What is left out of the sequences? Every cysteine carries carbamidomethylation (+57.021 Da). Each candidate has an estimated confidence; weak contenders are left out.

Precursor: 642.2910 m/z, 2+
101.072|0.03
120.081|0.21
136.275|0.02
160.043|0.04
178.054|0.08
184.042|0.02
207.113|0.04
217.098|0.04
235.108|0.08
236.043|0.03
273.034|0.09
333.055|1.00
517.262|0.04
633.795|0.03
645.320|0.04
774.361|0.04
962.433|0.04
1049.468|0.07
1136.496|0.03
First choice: FSSSTEQSSASR[Label:13C(6)15N(4)] (secure, 99%)
Theoretical neutral mass: 1282.5665 Da
Intensity explained: 33%
Interpreted peaks: 101.07 Imm-Q | 120.08 Imm-F | 207.11 a2 | 217.10 b2-H2O | 235.11 b2 | 517.26 y5 | 645.32 y6 | 774.36 y7 | 962.43 y9 | 1049.47 y10 | 1136.50 y11

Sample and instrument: The sample: organism: Homo sapiens; hepatitis C virus; strain: Huh7.5; material: cell lysate streptavidin pull-down; extract: biotinylated proteins, streptavidin enrichment, in-gel trypsin digest. The digestion used trypsin. Fragmentation was carried out by HCD, with Q Exactive as the instrument.